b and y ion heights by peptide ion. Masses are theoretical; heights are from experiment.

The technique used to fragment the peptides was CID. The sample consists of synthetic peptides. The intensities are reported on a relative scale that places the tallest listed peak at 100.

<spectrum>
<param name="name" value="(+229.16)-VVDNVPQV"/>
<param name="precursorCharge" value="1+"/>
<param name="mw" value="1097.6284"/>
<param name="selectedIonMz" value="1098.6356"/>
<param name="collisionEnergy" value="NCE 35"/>
<mass_to_charge>329.239 428.307 543.334 657.377 756.445 853.498 981.557</mass_to_charge>
<rel_int>1.0 4.0 25.0 39.0 100.0 2.0 8.0</rel_int>
<annotation>"b1" "b2" "b3" "b4" "b5" "b6" "b7"</annotation>
</spectrum>

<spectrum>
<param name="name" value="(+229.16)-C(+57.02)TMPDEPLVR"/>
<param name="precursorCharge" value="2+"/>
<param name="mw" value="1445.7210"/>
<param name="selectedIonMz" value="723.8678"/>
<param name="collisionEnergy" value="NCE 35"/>
<mass_to_charge>390.201 484.324 491.249 613.367 622.289 825.446 834.369 956.487 963.411 1057.535 1173.548 1272.617</mass_to_charge>
<rel_int>9.0 60.0 10.0 87.0 25.0 14.0 100.0 6.0 40.0 10.0 4.0 7.0</rel_int>
<annotation>"b1" "y4" "b2" "y5" "b3" "y7" "b5" "y8" "b6" "y9" "b8" "b9"</annotation>
</spectrum>

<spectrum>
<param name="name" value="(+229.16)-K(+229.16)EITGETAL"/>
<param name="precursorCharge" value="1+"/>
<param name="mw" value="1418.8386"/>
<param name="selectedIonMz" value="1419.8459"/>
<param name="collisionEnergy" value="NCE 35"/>
<mass_to_charge>587.428 716.471 829.555 930.602 987.624 1116.667 1217.714 1288.751</mass_to_charge>
<rel_int>30.0 51.0 41.0 31.0 21.0 100.0 54.0 84.0</rel_int>
<annotation>"b1" "b2" "b3" "b4" "b5" "b6" "b7" "b8"</annotation>
</spectrum>

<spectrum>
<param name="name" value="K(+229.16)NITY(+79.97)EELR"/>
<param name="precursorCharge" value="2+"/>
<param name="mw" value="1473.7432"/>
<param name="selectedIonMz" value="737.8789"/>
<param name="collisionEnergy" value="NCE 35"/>
<mass_to_charge>273.648 288.203 343.724 395.163 417.246 445.686 472.308 502.228 529.760 546.288 559.250 585.392 594.281 650.823 686.440 789.318 890.366 929.469 1003.450 1058.512 1117.493 1187.555 1300.639</mass_to_charge>
<rel_int>4.0 68.0 3.0 1.0 24.0 3.0 39.0 11.0 25.0 19.0 7.0 32.0 14.0 19.0 36.0 14.0 35.0 10.0 30.0 37.0 8.0 100.0 56.0</rel_int>
<annotation>"y4^2" "y2" "b4^2" "y5^2" "y3" "y6^2" "b2" "y7^2" "b6^2" "y4" "y8^2" "b3" "b7^2" "b8^2" "b4" "y5" "y6" "b5" "y7" "b6" "y8" "b7" "b8"</annotation>
</spectrum>

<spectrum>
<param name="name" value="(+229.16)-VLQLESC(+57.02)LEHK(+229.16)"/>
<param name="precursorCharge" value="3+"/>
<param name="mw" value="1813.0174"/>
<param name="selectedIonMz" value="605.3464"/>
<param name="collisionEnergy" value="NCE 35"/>
<mass_to_charge>188.642 257.171 321.692 329.239 376.276 378.234 442.323 458.250 501.766 513.335 566.287 570.381 622.829 642.377 683.465 686.858 719.882 743.400 755.461 812.508 899.540 915.492 1002.524 1059.571 1131.567 1172.655 1301.697</mass_to_charge>
<rel_int>2.0 39.0 6.0 10.0 81.0 11.0 13.0 14.0 59.0 100.0 6.0 51.0 3.0 58.0 38.0 2.0 37.0 22.0 25.0 68.0 19.0 5.0 10.0 20.0 2.0 10.0 21.0</rel_int>
<annotation>"y1^2" "y2^2" "y3^2" "b1" "y1" "y4^2" "b2" "y5^2" "y6^2" "y2" "y7^2" "b3" "y8^2" "y3" "b4" "y9^2" "b10^2" "y10^2" "y4" "b5" "b6" "y5" "y6" "b7" "y7" "b8" "b9"</annotation>
</spectrum>

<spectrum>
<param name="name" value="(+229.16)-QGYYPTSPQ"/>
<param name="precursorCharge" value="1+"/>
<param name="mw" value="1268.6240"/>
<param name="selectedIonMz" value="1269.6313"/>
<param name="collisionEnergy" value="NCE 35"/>
<mass_to_charge>358.229 415.250 529.262 578.314 692.325 741.377 838.430 912.410 939.477 1026.509 1123.562</mass_to_charge>
<rel_int>2.0 7.0 5.0 41.0 6.0 100.0 3.0 2.0 23.0 82.0 3.0</rel_int>
<annotation>"b1" "b2" "y5" "b3" "y6" "b4" "b5" "y8" "b6" "b7" "b8"</annotation>
</spectrum>

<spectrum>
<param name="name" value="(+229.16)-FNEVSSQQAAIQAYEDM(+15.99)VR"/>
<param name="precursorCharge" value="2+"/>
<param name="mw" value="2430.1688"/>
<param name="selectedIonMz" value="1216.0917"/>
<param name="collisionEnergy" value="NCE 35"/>
<mass_to_charge>620.324 719.393 806.425 828.356 899.393 1021.515 1027.451 1140.535 1149.574 1291.648 1404.732 1532.791 1603.828 1712.791 1766.891 1811.859</mass_to_charge>
<rel_int>75.0 75.0 50.0 25.0 25.0 50.0 75.0 50.0 100.0 75.0 100.0 50.0 25.0 50.0 25.0 25.0</rel_int>
<annotation>"b3" "b4" "b5" "y6" "y7" "b7" "y8" "y9" "b8" "b10" "b11" "b12" "b13" "y15" "b14" "y16"</annotation>
</spectrum>

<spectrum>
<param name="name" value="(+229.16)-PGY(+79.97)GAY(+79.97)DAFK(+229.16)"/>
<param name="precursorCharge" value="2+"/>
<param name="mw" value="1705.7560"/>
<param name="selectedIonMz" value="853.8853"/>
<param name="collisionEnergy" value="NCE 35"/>
<mass_to_charge>376.276 384.244 476.723 512.241 523.344 540.752 594.381 627.274 662.267 684.296 690.777 709.408 755.333 952.438 998.362 1023.475 1080.496 1113.389 1184.426 1323.526 1331.495 1380.548</mass_to_charge>
<rel_int>48.0 9.0 2.0 1.0 19.0 1.0 100.0 26.0 4.0 12.0 4.0 11.0 24.0 5.0 6.0 6.0 27.0 92.0 19.0 5.0 29.0 10.0</rel_int>
<annotation>"y1" "b2" "y5^2" "y6^2" "y2" "y7^2" "y3" "b3" "y8^2" "b4" "y9^2" "y4" "b5" "y5" "b6" "y6" "y7" "b7" "b8" "y8" "b9" "y9"</annotation>
</spectrum>

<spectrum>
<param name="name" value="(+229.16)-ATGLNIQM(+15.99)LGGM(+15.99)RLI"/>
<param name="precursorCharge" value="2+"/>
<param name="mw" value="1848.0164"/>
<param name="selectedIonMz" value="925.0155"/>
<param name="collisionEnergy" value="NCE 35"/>
<mass_to_charge>402.255 459.276 572.361 662.365 686.403 799.488 802.926 859.468 927.546 1050.543 1074.582 1187.666 1277.670</mass_to_charge>
<rel_int>25.0 25.0 50.0 25.0 75.0 75.0 50.0 100.0 50.0 25.0 25.0 50.0 25.0</rel_int>
<annotation>"b2" "b3" "b4" "y6" "b5" "b6" "b13^2" "b14^2" "b7" "y9" "b8" "b9" "y11"</annotation>
</spectrum>

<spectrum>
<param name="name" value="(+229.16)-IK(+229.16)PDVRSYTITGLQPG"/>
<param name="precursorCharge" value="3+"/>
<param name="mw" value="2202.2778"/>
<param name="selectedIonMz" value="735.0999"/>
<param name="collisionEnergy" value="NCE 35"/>
<mass_to_charge>456.800 685.388 816.498 867.022 895.532 912.592 952.074 1016.104 1291.700</mass_to_charge>
<rel_int>13.7 3.9 7.8 3.9 9.8 7.8 29.4 100.0 2.0</rel_int>
<annotation>"b4^2" "y7" "b10^2" "b11^2" "b12^2" "b4" "b13^2" "b14^2" "y12"</annotation>
</spectrum>